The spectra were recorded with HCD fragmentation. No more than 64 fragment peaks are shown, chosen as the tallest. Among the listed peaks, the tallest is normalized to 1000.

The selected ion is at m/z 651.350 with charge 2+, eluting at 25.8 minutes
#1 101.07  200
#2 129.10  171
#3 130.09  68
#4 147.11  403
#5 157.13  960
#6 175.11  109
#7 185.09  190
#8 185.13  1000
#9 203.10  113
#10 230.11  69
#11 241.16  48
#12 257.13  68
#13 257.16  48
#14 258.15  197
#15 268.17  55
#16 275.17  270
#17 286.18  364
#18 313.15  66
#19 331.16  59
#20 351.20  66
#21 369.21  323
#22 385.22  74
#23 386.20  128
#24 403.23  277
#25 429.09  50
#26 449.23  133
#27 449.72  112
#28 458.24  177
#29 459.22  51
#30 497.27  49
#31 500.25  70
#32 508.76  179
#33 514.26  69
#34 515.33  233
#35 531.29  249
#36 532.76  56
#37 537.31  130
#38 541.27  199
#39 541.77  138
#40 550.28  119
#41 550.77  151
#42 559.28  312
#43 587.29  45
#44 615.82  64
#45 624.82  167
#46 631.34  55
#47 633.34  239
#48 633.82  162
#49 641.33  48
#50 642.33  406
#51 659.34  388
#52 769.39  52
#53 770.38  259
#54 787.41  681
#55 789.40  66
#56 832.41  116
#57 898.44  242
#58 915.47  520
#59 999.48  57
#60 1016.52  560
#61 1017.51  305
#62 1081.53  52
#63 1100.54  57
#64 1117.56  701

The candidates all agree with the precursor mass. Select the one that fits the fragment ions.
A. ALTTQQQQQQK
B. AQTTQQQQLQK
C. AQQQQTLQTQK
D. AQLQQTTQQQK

The peptide is ALTTQQQQQQK (A).

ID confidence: 0.99
Peaks accounted for: [(185.13, "b2"), (157.13, "a2"), (1117.56, "y9"), (787.41, "y6"), (1016.52, "y8"), (915.47, "y7"), (642.33, "prec-18^2"), (147.11, "y1"), (659.34, "y5"), (286.18, "b3"), (369.21, "b4-18"), (559.28, "y9^2"), (403.23, "y3"), (275.17, "y2"), (770.38, "y6-17"), (531.29, "y4"), (898.44, "y7-17"), (101.07, "imm(Q)"), (258.15, "y2-17"), (185.09, "internal TT-18"), (508.76, "y8^2"), (458.24, "y7^2"), (129.10, "y1-18"), (550.77, "y9-17^2"), (386.20, "y3-17"), (550.28, "y9-18^2"), (203.10, "internal TT"), (449.72, "y7-17^2"), (175.11, "internal TT-28"), (385.22, "y3-18"), (500.25, "y8-17^2"), (230.11, "internal TQ"), (514.26, "y4-17"), (257.13, "internal QQ"), (130.09, "y1-17"), (313.15, "internal TTQ-18"), (331.16, "internal TTQ"), (1100.54, "y9-17"), (999.48, "y8-17"), (268.17, "b3-18"), (459.22, "internal TTQQ"), (497.27, "b5-18"), (257.16, "y2-18")]